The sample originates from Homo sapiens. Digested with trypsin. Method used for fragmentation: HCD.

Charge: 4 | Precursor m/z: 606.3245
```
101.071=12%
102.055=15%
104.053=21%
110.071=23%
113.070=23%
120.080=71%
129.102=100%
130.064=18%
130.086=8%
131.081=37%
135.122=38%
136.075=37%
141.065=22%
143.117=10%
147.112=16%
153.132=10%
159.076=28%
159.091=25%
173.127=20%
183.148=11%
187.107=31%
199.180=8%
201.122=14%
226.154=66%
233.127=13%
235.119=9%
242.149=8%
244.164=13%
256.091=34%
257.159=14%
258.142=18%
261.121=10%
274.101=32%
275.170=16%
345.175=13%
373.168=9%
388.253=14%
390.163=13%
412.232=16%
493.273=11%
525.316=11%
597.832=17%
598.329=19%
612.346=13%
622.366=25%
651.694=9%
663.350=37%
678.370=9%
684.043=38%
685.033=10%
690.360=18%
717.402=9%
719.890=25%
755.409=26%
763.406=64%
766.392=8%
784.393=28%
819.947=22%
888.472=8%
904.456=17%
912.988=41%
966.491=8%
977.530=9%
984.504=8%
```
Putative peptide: GTDVPKWISIMTERSVPHLQK (confidence 99%)
Mods: none | Molecular formula: C108H176N30O31S | Theoretical neutral mass: 2421.2838 Da | Intensity explained: 74% | Neutral mass: 2421.269 Da | Order not shown by the fragments: G1-T2, T12-V16
Explained peaks: y1 147.112, y2 275.170, y3 388.253, y4 525.316, y5 622.366, y10^2 597.832, y11^2 663.350, y12^2 719.890, y13^2 763.406, y14^2 819.947, y15^2 912.988, y16^3 651.694, y17^3 684.043, y19^3 755.409, b2 159.076, b3 274.101, b4 373.168, b7 784.393, b9 984.504, y1-18 129.102, y1-17 130.086, y2-18 257.159, y2-17 258.142, b2-18 141.065, b3-18 256.091, b7-18 766.392, b9-18 966.491, a2 131.081, a4 345.175, int IS-28 173.127, int SV 187.107, int IS 201.122, int PK 226.154, int PH 235.119, int LQ 242.149, int PKW 412.232, int PKWIS 612.346, imm. Q 101.071, imm. E 102.055, imm. M 104.053, imm. H 110.071, imm. W 159.091, y10^2 13C 598.329